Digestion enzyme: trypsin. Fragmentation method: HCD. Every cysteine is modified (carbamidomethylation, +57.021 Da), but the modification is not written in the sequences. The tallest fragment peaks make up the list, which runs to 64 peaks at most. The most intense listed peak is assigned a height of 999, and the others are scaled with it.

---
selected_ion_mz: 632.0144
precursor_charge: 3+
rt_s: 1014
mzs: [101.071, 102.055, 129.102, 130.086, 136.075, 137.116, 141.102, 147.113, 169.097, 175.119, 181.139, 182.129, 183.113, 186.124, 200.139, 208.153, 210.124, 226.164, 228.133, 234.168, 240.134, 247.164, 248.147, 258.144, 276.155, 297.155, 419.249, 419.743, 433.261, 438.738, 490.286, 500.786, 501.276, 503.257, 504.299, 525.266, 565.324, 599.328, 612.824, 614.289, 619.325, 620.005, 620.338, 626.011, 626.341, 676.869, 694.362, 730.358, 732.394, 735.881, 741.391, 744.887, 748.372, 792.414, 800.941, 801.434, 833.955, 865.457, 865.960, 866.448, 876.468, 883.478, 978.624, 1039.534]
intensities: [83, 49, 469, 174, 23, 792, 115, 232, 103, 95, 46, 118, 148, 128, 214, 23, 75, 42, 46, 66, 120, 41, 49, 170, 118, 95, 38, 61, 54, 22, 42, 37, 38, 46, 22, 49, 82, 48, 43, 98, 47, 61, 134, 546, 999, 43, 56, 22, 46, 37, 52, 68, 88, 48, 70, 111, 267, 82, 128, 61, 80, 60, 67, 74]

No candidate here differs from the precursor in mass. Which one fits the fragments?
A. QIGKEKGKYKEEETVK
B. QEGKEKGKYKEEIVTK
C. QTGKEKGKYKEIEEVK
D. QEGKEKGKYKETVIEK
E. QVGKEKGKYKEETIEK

E, i.e. QVGKEKGKYKEETIEK.

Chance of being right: 99%
Fragment matches:
a1: 101.071
imm E: 102.055
y1-H2O: 129.102
y1-NH3: 130.086
imm Y: 136.075
y1: 147.113
internal GK: 186.124
a2: 200.139
b2-H2O: 210.124
b2: 228.133
y2-H2O: 258.144
y2: 276.155
b8-H2O²⁺: 419.249
b8-NH3²⁺: 419.743
y7²⁺: 438.738
y4: 490.286
b9-H2O²⁺: 500.786
b9-NH3²⁺: 501.276
b5-NH3: 525.266
b10-NH3²⁺: 565.324
y10²⁺: 612.824
y5: 619.325
precursor-H2O³⁺: 626.011
precursor-NH3³⁺: 626.341
y11²⁺: 676.869
b12-NH3²⁺: 694.362
y6-H2O: 730.358
y12-H2O²⁺: 732.394
y12²⁺: 741.391
b13-NH3²⁺: 744.887
y6: 748.372
b14-H2O²⁺: 800.941
b14-NH3²⁺: 801.434
y14²⁺: 833.955
b15-H2O²⁺: 865.457
b15-NH3²⁺: 865.960
y7: 876.468
y15²⁺: 883.478
y8: 1039.534